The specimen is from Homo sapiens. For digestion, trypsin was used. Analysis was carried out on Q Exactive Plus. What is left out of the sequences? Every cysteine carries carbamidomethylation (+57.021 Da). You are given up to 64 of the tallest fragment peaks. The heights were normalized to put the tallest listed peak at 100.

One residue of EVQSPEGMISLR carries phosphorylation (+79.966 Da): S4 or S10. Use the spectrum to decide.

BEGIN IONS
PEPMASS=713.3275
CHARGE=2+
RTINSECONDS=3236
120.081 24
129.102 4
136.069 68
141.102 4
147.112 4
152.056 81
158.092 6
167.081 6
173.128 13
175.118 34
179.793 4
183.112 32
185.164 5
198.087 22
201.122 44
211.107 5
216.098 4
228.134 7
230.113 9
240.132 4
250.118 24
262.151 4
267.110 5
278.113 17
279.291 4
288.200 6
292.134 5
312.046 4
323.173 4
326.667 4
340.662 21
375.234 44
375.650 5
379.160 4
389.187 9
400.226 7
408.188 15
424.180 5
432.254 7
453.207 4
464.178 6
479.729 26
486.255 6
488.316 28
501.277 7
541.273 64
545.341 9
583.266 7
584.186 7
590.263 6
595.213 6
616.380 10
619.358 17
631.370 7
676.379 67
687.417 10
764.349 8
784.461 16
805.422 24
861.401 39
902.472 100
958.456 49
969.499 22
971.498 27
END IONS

The signal assigned to y3+ at 375.234, y6+ at 676.379 and y8+ at 902.472 is compatible with S4 and not with S10. Modification site S4, peptide EVQS[Phospho]PEGMISLR.

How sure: firm
Annotated peaks:
y1-NH3+: 158.09
y1+: 175.12
a2+: 201.12
b2-H2O+: 211.11
y2+: 288.20
y3+: 375.23
y9-H3PO4++: 486.26
y4+: 488.32
y10-H2O++: 590.26
y5+: 619.36
y6+: 676.38
y7+: 805.42
y8+: 902.47
y9-H3PO4+: 971.50